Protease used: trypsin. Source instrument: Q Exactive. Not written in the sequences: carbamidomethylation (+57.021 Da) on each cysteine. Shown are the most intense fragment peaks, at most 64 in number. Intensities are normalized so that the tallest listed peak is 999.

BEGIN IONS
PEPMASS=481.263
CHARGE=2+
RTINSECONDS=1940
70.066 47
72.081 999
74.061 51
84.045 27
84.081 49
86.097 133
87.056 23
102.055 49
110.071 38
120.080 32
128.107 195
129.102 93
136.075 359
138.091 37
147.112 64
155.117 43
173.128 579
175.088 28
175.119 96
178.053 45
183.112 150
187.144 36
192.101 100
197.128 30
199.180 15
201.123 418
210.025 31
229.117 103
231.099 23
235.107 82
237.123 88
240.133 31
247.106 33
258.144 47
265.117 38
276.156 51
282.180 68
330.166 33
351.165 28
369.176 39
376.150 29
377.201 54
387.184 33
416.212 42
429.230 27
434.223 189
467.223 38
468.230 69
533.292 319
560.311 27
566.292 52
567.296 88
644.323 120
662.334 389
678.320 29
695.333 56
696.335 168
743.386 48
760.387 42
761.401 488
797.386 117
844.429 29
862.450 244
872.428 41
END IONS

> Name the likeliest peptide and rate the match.
* VTVEVGTEK (prob. 99%)

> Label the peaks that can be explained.
72.081 (immonium V); 74.061 (immonium T); 84.045 (immonium E-H2O); 84.081 (immonium K-NH3); 102.055 (immonium E); 129.102 (y1-H2O); 147.112 (y1); 173.128 (a2); 183.112 (b2-H2O); 201.123 (b2); 229.117 (internal VE); 231.099 (internal TE); 258.144 (y2-H2O); 276.156 (y2); 282.180 (b3-H2O); 330.166 (internal TVE); 377.201 (y3); 387.184 (internal EVGT); 416.212 (y4-H2O); 429.230 (b4); 434.223 (y4); 533.292 (y5); 644.323 (y6-H2O); 662.334 (y6); 743.386 (y7-H2O); 761.401 (y7); 862.450 (y8)

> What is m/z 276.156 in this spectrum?
m/z 276.156 is due to y2, that is, the last 2 residues (EK), charge 1+.

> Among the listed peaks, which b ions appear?
b2 and b4.